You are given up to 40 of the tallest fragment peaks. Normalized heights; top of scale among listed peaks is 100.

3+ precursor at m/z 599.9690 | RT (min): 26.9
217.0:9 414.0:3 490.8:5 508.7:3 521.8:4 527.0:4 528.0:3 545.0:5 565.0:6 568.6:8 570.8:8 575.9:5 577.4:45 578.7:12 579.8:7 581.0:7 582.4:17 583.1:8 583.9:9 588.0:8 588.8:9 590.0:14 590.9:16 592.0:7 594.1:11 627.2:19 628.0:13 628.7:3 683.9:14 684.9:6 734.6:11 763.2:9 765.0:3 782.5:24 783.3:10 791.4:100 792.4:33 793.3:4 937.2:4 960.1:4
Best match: SEGGTILC(+57.02)GGSRPEHLK (99%)
PTMs: carbamidomethylation on C8 | Molecular formula: C74H124N24O26S | Calculated mass: 1796.8839 Da | Precursor error: +0.7 ppm | Explained intensity: 43% | Bond coverage: 7 of 16 | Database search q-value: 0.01 | Neutral mass: 1796.885 Da | Order not shown by the fragments: S1-E2, G9-K17
Peak annotations: [(217.0, "b2"), (490.8, "y9^2"), (570.8, "y10^2"), (594.1, "prec-H2O^3"), (627.2, "y11^2"), (683.9, "y12^2"), (734.6, "y13^2"), (763.2, "y14^2"), (782.5, "y15-H2O^2"), (791.4, "y15^2")]

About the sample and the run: The proteins were cleaved with trypsin. Note that fragmentation was by CID. MS2 resolution: low (0.5 m/z tolerance).